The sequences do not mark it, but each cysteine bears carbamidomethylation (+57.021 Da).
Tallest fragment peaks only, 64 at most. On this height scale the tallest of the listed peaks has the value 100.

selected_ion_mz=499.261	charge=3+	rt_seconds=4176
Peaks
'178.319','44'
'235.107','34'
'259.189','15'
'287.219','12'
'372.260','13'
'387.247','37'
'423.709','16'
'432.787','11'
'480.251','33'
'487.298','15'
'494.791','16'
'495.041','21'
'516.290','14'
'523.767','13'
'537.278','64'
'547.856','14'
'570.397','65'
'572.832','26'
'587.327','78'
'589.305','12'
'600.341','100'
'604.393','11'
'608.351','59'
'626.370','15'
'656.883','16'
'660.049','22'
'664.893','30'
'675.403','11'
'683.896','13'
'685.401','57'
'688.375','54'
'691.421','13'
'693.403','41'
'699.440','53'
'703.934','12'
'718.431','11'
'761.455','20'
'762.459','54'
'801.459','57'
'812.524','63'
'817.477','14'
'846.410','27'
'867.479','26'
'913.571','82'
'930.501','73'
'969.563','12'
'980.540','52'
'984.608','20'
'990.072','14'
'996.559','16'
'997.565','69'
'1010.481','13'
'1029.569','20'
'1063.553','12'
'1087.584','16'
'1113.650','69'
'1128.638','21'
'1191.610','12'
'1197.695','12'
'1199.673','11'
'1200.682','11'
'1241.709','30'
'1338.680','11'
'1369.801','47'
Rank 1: RLAEFGGDISQFR [0.90]
Modified residues: none; Elemental formula: C66H102N20O20; Calculated monoisotopic mass: 1494.7579 Da; Share of listed intensity explained: 12%; Cleavages seen: 7 of 12; Observed mass: 1494.761 Da
Marked peaks:
537.278  y4+
1010.481  z9+
846.410  b8+
423.709  b8++
480.251  b9++ +I
523.767  b10++ +S
287.219  c2+ +RL
487.298  c4+ +AE
1063.553  c10+
1191.610  c11+ +Q
1338.680  c12+ +F

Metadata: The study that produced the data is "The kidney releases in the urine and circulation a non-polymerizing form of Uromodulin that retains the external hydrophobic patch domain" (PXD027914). Peptides were generated by digestion with trypsin. Fragmentation: EThcD.